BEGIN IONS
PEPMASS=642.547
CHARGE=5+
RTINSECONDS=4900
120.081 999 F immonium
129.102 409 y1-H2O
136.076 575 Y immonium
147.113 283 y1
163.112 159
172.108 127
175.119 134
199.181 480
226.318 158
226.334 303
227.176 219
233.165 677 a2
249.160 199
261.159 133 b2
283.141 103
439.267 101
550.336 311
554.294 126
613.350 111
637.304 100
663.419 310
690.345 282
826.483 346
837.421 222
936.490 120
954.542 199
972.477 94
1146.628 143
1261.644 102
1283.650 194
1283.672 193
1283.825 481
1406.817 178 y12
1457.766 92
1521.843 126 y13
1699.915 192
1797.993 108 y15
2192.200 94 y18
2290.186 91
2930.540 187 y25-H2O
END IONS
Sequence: FIQASEDLLKEHYIDLKDRPFFSGLVK
Confidence in the match: toss-up
Further peaks fit a co-eluting peptide: ILPNKVDPLVSLMMVEK (3+, m/z 642.70): 227.176 is b2, 637.304 is y5, 837.421 is y7, 936.490 is y8, 1146.628 is y10, 1699.915 is y15

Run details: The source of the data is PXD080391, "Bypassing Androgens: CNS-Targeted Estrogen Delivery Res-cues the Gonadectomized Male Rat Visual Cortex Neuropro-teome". Species sampled: Rattus norvegicus. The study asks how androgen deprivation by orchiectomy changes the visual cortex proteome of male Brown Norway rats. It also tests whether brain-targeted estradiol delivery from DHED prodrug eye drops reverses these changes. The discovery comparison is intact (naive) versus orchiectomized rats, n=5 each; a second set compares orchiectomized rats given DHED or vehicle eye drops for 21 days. Experimental condition: strain: Brown Norway; material: visual cortex. The proteins were cleaved with trypsin. Analysis was carried out on Orbitrap Exploris 480.